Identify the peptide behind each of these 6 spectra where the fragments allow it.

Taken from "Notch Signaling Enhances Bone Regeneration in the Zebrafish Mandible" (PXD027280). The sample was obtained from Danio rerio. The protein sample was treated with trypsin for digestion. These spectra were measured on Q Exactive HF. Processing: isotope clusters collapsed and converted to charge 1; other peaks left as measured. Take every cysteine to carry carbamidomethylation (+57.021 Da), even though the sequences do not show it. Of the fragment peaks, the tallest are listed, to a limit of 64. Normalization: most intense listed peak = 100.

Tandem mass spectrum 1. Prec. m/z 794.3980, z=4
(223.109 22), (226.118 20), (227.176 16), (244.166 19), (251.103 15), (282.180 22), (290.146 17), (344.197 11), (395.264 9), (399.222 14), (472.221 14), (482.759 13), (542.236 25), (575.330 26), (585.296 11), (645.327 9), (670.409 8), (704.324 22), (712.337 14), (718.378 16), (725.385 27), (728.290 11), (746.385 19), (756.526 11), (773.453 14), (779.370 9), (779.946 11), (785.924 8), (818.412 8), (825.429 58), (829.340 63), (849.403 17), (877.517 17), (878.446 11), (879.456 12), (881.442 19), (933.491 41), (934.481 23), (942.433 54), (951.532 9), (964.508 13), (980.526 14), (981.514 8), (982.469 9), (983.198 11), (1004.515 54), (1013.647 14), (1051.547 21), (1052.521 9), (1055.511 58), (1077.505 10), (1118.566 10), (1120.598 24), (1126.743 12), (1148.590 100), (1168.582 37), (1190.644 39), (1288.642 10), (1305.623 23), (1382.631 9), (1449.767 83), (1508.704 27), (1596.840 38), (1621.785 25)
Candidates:
- YSPLHNLPQCN[Deamidated]GPVFPALLLLTADHDDR - very likely, 85%
- YSPLHNLPQCNGPVFPALLLLTADHDDR isolated at M+1 - long shot, 10%
- YSPLHNLPQ[Deamidated]CNGPVFPALLLLTADHDDR - long shot, 5%
From protein: Prolyl endopeptidase isoform X1 (LOC101886774, A0AC58I1G7)
What each peak is under the best match:
m/z 1449.767: y(13)
m/z 829.340: y(7)
m/z 825.429: b(7)
m/z 1055.511: y(9)
m/z 1004.515: y(27)(3+)
m/z 942.433: y(8)
m/z 1596.840: y(14)
m/z 1168.582: y(10)
m/z 725.385: y(13)(2+)
m/z 575.330: int. PLHNL
m/z 542.236: y(4)
m/z 282.180: int. PAL
m/z 223.109: a(2)
m/z 1051.547: b(19)-H2O(2+)
m/z 226.118: int. PQ
m/z 290.146: y(2)
m/z 227.176: int. LL
m/z 251.103: b(2)
m/z 712.337: b(6)
m/z 728.290: y(6)
m/z 344.197: int. PVF
m/z 1382.631: b(12)
m/z 395.264: int. PALL

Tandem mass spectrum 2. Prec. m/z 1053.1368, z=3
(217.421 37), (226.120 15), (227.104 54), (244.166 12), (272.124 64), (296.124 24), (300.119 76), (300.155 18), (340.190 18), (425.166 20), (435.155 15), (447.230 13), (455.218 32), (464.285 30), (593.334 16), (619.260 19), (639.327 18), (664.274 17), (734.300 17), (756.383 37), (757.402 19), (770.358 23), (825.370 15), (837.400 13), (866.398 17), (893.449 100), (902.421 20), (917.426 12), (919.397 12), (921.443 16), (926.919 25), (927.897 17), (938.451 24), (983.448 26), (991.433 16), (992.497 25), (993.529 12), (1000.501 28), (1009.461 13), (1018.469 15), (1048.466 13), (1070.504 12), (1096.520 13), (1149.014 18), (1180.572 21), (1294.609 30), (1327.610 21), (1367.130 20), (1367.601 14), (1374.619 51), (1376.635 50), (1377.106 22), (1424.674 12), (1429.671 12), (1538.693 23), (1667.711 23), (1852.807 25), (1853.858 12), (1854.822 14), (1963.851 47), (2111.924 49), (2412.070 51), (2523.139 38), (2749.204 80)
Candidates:
- MKEDEVEQLM[Oxidation]AGQEDANGCIHYEAFVK - long shot, 25%
- M[Oxidation]KEDEVEQLMAGQEDANGCIHYEAFVK - long shot, 15%
These differ only in where the modification sits.
What each peak is under the best match:
m/z 893.449: y(7)
m/z 756.383: y(6)
m/z 464.285: y(4)
m/z 1327.610: y(23)(2+)
m/z 1149.014: y(20)(2+)
m/z 593.334: y(5)
m/z 447.230: y(7)(2+)
m/z 919.397: y(16)(2+)

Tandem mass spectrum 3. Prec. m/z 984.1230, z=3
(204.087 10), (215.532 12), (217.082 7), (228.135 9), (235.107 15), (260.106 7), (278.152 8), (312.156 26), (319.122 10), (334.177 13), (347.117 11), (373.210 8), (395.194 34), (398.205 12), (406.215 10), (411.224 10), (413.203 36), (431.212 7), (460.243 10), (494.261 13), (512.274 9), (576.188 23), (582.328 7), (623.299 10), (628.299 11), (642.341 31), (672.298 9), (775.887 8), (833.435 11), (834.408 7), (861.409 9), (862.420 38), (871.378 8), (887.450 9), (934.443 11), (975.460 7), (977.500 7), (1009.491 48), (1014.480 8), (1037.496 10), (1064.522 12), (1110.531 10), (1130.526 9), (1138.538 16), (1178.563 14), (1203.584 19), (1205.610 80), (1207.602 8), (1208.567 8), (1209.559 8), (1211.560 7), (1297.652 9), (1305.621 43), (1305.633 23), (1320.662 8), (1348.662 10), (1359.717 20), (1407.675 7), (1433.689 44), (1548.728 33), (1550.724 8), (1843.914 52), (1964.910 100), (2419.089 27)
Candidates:
- ESLTVCWN[Deamidated]DPVVDGGNPVFGYHVQMK isolated at M+1 - very likely, 90%
From protein: Titin isoform X1 (ttn.1, A0AC58GHJ4)
What each peak is:
m/z 1205.610: y(10)
m/z 1843.914: y(17)
m/z 1009.491: y(8)
m/z 1433.689: y(13)
m/z 862.420: y(7)
m/z 413.203: b(4)-H2O
m/z 1548.728: y(14)
m/z 642.341: y(5)
m/z 312.156: b(3)-H2O
m/z 347.117: int. CW
m/z 411.224: int. DPVV
m/z 1037.496: y(19)(2+)
m/z 319.122: int. CW-CO
m/z 406.215: y(3)
m/z 228.135: int. VQ
m/z 1130.526: y(20)(2+)
m/z 512.274: b(5)-H2O
m/z 672.298: b(6)-H2O
m/z 278.152: y(2)
m/z 217.082: b(2)
m/z 431.212: b(4)
m/z 260.106: int. VC

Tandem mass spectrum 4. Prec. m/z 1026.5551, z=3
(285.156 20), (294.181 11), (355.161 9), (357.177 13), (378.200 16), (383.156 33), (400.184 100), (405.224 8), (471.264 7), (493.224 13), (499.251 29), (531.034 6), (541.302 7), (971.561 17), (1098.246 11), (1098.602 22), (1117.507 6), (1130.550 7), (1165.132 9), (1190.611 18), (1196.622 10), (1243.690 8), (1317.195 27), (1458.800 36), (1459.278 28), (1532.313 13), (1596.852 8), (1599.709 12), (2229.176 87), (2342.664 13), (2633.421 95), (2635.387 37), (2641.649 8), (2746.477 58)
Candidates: no reliable match

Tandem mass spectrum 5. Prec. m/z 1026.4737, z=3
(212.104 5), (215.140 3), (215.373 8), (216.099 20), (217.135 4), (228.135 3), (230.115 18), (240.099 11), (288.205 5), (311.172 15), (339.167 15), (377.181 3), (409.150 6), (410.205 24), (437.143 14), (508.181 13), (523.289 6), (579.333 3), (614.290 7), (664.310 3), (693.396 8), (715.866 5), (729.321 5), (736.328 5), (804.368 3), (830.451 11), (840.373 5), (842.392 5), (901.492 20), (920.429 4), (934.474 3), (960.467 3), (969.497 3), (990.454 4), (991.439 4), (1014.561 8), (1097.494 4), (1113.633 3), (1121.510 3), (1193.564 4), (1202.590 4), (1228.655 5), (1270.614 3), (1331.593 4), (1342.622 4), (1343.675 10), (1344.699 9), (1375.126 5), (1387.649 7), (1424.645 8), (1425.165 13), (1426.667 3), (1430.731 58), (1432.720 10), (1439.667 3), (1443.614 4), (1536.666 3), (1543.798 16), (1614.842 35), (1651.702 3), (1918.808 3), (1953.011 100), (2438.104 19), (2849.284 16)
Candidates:
- TNISEEESEQATEM[Oxidation]LVHNAQN[Deamidated]LMQSVK - long shot, 15%
- TNISEEESEQATEM[Oxidation]LVHN[Deamidated]AQNLMQSVK - long shot, 15%
- TNISEEESEQATEM[Oxidation]LVHNAQ[Deamidated]NLMQSVK - long shot, 5%
- TNISEEESEQATEM[Oxidation]LVHNAQNLMQ[Deamidated]SVK - long shot, 5%
These differ only in where the modification sits.
What each peak is under the best match:
m/z 216.099: b(2)
m/z 311.172: b(3)-H2O
m/z 1375.126: y(24)(2+)
m/z 1193.564: y(21)-H2O(2+)
m/z 1331.593: y(23)(2+)
m/z 1270.614: y(11)

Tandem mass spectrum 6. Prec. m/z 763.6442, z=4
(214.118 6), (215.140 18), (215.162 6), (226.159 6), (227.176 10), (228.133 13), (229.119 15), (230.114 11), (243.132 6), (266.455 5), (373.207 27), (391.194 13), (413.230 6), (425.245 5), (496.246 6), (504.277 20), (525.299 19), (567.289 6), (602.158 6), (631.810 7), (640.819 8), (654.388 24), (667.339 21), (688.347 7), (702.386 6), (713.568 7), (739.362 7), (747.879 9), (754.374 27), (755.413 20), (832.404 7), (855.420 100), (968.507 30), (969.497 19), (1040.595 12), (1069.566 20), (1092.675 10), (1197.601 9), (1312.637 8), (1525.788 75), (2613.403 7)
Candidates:
- ESETALHTLQTSLTLLDQTLTSYLTDR isolated at M+1 - very likely, 90%
From protein: Utrophin isoform X1 (utrn, A0AC58INB8)
What each peak is:
m/z 855.420: y(7)
m/z 1525.788: precursor(2+)
m/z 968.507: y(8)
m/z 754.374: y(6)
m/z 667.339: y(5)
m/z 504.277: y(4)
m/z 1069.566: y(9)
m/z 215.140: int. TL
m/z 229.119: int. LD
m/z 391.194: y(3)
m/z 230.114: int. QT
m/z 227.176: int. LL
m/z 747.879: b(14)-H2O(2+)
m/z 1197.601: y(10)
m/z 640.819: b(12)-H2O(2+)
m/z 1312.637: y(11)